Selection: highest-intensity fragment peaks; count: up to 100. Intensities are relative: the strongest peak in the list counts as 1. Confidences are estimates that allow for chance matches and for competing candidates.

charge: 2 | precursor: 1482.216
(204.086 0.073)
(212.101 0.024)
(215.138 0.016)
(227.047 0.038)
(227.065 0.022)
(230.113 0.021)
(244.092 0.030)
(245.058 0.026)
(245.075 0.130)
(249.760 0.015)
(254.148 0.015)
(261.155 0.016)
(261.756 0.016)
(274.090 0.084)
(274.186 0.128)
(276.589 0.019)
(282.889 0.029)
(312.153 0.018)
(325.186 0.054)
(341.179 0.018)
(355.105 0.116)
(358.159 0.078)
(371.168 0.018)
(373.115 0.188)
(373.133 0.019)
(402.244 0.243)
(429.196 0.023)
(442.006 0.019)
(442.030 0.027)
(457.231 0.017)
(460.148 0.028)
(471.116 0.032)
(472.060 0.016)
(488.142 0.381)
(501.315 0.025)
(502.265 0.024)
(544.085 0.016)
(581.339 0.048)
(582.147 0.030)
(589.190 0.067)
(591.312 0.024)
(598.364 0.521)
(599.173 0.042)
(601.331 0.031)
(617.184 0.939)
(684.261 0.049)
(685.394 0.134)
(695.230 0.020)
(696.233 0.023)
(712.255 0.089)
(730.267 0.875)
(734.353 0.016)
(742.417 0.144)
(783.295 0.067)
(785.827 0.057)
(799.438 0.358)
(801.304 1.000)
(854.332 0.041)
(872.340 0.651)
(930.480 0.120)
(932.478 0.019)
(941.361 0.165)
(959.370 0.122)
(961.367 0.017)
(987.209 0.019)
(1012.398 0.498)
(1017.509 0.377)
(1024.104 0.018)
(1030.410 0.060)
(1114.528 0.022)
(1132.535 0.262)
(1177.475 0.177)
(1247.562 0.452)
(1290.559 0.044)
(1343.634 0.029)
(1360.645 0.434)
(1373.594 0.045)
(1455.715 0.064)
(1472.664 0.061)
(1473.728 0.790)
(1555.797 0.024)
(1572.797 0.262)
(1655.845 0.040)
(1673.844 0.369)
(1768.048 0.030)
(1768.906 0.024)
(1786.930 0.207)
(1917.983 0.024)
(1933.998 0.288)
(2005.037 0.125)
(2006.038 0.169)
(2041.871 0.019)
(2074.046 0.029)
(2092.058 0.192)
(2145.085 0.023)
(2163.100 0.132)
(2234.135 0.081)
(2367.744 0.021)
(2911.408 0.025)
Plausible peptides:
#1 C[Pyro-carbamidomethyl]TQDELAASAFLTVLLDDSMGGSPVQVR (0.75)
Observed mass: 2962.417 Da
Peak labels: [(212.101, "int(TQ-H2O)"), (215.138, "int(LT)"), (227.047, "b(2)-H2O"), (227.065, "int(DE-H2O)"), (230.113, "int(TQ)"), (244.092, "int(QD)"), (245.058, "b(2)"), (245.075, "int(DE)"), (274.186, "y(2)"), (325.186, "int(PVQ)"), (341.179, "int(GSPV)"), (355.105, "b(3)-H2O"), (358.159, "int(DEL)"), (373.115, "b(3)"), (373.133, "int(QDE)"), (402.244, "y(3)"), (429.196, "int(DELA)"), (460.148, "a(4)"), (471.116, "b(4)-NH3"), (488.142, "b(4)"), (501.315, "y(4)"), (581.339, "y(5)-NH3"), (589.190, "a(5)"), (598.364, "y(5)"), (599.173, "b(5)-H2O"), (617.184, "b(5)"), (685.394, "y(6)"), (712.255, "b(6)-H2O"), (730.267, "b(6)"), (742.417, "y(7)"), (783.295, "b(7)-H2O"), (799.438, "y(8)"), (801.304, "b(7)"), (854.332, "b(8)-H2O"), (872.340, "b(8)"), (930.480, "y(9)"), (941.361, "b(9)-H2O"), (959.370, "b(9)"), (1012.398, "b(10)-H2O"), (1017.509, "y(10)"), (1030.410, "b(10)"), (1114.528, "y(11)-H2O"), (1132.535, "y(11)"), (1177.475, "b(11)"), (1247.562, "y(12)"), (1290.559, "b(12)"), (1360.645, "y(13)"), (1373.594, "b(13)-H2O"), (1455.715, "y(14)-H2O"), (1472.664, "b(14)-H2O"), (1473.728, "y(14)"), (1572.797, "y(15)"), (1655.845, "y(16)-H2O"), (1673.844, "y(16)"), (1768.906, "y(17)-H2O"), (1786.930, "y(17)"), (1933.998, "y(18)"), (2005.037, "y(19)"), (2006.038, "y(19) 13C"), (2074.046, "y(20)-H2O"), (2092.058, "y(20)"), (2145.085, "y(21)-H2O"), (2163.100, "y(21)"), (2234.135, "y(22)")]

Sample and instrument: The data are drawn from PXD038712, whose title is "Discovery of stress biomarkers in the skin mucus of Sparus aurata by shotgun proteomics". This one is from Sparus aurata. Proteins were subjected to digestion with trypsin. The instrument was Q Exactive.